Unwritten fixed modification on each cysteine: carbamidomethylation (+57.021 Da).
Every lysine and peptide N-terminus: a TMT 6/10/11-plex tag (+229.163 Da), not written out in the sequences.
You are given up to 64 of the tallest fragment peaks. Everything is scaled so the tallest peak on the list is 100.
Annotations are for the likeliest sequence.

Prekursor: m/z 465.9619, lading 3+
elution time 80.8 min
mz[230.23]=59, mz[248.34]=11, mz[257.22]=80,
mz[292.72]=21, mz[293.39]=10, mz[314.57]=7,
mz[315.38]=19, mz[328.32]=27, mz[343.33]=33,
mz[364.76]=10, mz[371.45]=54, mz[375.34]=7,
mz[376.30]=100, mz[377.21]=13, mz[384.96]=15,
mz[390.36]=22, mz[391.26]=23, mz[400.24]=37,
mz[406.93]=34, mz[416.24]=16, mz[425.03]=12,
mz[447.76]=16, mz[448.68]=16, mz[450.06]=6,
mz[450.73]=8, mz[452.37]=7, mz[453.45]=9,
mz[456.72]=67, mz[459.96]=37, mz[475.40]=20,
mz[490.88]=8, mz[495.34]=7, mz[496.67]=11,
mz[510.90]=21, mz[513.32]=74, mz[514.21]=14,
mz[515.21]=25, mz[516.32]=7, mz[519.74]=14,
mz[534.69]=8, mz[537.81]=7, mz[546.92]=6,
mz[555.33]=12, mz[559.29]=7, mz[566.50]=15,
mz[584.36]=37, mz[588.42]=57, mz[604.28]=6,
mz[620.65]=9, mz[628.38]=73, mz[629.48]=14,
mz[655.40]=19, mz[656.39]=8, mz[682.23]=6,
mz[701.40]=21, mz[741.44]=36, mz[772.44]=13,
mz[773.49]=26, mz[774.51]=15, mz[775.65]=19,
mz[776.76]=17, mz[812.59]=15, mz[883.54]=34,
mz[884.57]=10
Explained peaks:
376.30: y1+ +K
513.32: y2+ +H
584.36: y3+ +A
292.72: y3++
655.40: y4+ +A
328.32: y4++
384.96: y5++ +L
490.88: y7++ +VI
416.24: b2+ +AD
515.21: b3+ +V
628.38: b4+ +I
314.57: b4++
741.44: b5+ +L
371.45: b5++
812.59: b6+ +A
406.93: b6++
883.54: b7+ +A
510.90: b8++ +H
495.34: y2-H2O+
257.22: y2++ or y5+++
459.96: precursor-H2O+++
377.21: y1+ isotope
514.21: y2+ isotope
516.32: b3+ isotope
629.48: b4+ isotope
656.39: y4+ isotope
884.57: b7+ isotope
Best candidate: ADVILAAHK - 0.99
PTMs: only the fixed ones; Mass error: -0.9 ppm; Backbone bonds with an ion: 7 of 8; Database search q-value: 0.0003; From protein: ERBB-3 BINDING PROTEIN 1 (PAPYR_8289, A0ABQ8UAZ9); Position in protein: 219-227; Neutral mass: 1394.864 Da; Order not shown by the fragments: A1-D2

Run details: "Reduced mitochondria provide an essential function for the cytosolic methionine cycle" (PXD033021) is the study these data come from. Sample from Paratrimastix pyriformis. Conditions of this sample: material: cells; tmt channels: differential centrifugation subcellular fractions (LOPIT). The digestion used trypsin. The peptide ions were fragmented by CID; the mass spectrometer was Orbitrap Fusion. Fragment tolerance: 0.5 m/z.